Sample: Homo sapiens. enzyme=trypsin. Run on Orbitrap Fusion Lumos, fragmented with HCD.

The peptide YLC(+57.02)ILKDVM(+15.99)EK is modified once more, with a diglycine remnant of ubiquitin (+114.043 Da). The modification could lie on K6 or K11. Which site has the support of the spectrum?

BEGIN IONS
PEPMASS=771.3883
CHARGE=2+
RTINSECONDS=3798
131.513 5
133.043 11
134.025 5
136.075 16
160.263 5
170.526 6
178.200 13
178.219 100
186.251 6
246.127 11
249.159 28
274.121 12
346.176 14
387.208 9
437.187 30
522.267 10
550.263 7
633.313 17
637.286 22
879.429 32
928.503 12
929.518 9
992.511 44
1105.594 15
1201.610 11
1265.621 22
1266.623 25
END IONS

Site: K6. Peptide: YLC(+57.02)ILK(+114.04)DVM(+15.99)EK. The evidence from y4 at 522.267, y5 at 637.286 and b9 at 1266.623 fits K6 and not K11.

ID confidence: near certain
Peak assignments: y4 at 522.267 | y5 at 637.286 | y6 at 879.429 | y7 at 992.511 | y8 at 1105.594 | y9 at 1265.621 | y9++ at 633.313 | b3 at 437.187 | b4 at 550.263 | b9 at 1266.623 | a2 at 249.159 | internal LC(+57.02)-CO at 246.127 | internal LC(+57.02) at 274.121 | internal LC(+57.02)I at 387.208 | Imm-C(cam) at 133.043 | Imm-Y at 136.075